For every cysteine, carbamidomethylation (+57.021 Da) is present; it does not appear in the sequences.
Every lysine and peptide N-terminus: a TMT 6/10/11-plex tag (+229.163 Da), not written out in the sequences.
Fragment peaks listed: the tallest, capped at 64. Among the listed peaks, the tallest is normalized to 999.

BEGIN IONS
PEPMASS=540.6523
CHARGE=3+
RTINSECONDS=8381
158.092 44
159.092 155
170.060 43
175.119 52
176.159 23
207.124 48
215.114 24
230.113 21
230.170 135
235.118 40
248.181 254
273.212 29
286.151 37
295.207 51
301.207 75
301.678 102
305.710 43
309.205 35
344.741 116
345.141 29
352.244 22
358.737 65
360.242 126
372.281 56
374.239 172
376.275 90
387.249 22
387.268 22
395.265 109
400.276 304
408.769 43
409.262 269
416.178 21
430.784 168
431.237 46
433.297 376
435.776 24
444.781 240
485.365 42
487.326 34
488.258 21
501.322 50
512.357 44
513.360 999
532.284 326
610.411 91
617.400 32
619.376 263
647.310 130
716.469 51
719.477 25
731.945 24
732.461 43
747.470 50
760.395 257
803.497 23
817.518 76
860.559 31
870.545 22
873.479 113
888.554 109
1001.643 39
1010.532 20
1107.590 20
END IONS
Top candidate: AVLPHILDTGAAGR [99%]
Modified residues: only the fixed ones | Molecular formula: C69[13C]4H123N20[15N]O20 | Theoretical neutral mass: 1618.9358 Da | Mass error: -0.4 ppm | Cleavages seen: 10 of 13 | From protein: Protein disulfide-isomerase A6 (PDIA6, Q15084) | Location: 300-313 | Species: Homo sapiens | Measured neutral mass: 1618.935 Da | Cleavage: one end was not made by the enzyme | Residues whose order the peaks leave open: G10-G13
Ions assigned: 158.09 (y1-NH3), 175.12 (y1), 207.12 (int. PH-CO), 215.11 (y2-NH3), 230.11 (int. TGA), 230.17 (cleaved tag), 235.12 (int. PH), 273.21 (a1), 286.15 (y3-NH3), 301.21 (b1), 345.14 (int. DTGA), 372.28 (a2), 374.24 (b5²⁺), 400.28 (b2), 430.78 (b6²⁺), 431.24 (y5), 485.37 (a3), 487.33 (b7²⁺), 513.36 (b3), 532.28 (y6), 610.41 (b4), 647.31 (y7), 719.48 (a5), 747.47 (b5), 760.40 (y8), 860.56 (b6), 873.48 (y9), 1010.53 (y10), 1107.59 (y11)

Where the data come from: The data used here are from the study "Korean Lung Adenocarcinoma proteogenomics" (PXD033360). Material from Homo sapiens was analysed. Conditions of this sample: material: lung tissue; clinical group: never-smoker lung adenocarcinoma without EGFR or ALK alteration; extract: tryptic peptides, high-pH reversed-phase fraction, global proteome; fraction: 17. For digestion, trypsin was used. Instrument: Q Exactive; fragmentation: HCD.